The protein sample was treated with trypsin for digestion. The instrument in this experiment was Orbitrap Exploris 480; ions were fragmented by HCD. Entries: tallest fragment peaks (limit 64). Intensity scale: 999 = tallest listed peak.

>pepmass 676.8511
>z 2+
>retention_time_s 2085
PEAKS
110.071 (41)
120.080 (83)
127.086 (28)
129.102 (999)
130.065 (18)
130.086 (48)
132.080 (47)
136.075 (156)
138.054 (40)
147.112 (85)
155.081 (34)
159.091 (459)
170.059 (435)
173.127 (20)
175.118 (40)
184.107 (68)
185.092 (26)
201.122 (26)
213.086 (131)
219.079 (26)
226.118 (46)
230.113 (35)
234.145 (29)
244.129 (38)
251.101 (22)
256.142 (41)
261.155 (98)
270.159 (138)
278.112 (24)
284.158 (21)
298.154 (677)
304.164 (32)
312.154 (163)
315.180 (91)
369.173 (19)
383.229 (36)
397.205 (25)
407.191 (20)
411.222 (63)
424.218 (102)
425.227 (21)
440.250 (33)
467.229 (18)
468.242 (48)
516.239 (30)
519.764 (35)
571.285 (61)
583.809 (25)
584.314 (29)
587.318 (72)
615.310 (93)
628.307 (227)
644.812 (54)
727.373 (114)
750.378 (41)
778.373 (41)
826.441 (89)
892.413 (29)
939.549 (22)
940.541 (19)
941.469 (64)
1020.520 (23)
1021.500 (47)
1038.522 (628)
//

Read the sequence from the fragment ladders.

The 2+ precursor ion, m/z 676.8511, has neutral mass 1351.688 Da.

y ladder from the C-terminus, baseline water + proton = 19.018:
y1 147.112: +128.094 = K
y2 261.155: +114.043 = N
y3 424.218: +163.063 = Y
y4 571.285: +147.067 = F
y5 628.307: +57.022 = G
y6 727.373: +99.066 = V
y7 826.441: +99.068 = V
y8 941.469: +115.028 = D
y9 1038.522: +97.053 = P
Mass difference, last y ion to MH+: 314.17 = perhaps K + W (order unknown)

Result: [314.17 Da]PDVVGFYNK, incomplete where a mass is shown.

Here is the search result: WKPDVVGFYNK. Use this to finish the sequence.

Gap 314.17 -> WK (314.174)
Whole peptide: calculated 1351.692 Da, measured 1351.688.

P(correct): 0.99
Ion assignments:
m/z 147.112: y1
m/z 261.155: y2
m/z 424.218: y3
m/z 571.285: y4
m/z 628.307: y5
m/z 727.373: y6
m/z 826.441: y7
m/z 941.469: y8
m/z 1038.522: y9
m/z 519.764: y9++
m/z 583.809: y10++
m/z 315.180: b2
m/z 129.102: y1-H2O
m/z 130.086: y1-NH3
m/z 244.129: y2-NH3
m/z 407.191: y3-NH3
m/z 1021.500: y9-NH3
m/z 298.154: b2-NH3
m/z 185.092: int. PD-CO
m/z 213.086: int. PD
m/z 278.112: int. YN
m/z 304.164: int. VGF
m/z 312.154: int. PDV
m/z 411.222: int. PDVV
m/z 440.250: int. KPDV
m/z 467.229: int. VGFY
m/z 468.242: int. PDVVG
m/z 615.310: int. PDVVGF
m/z 120.080: imm F
m/z 136.075: imm Y
m/z 159.091: imm W
m/z 584.314: y10++ iso1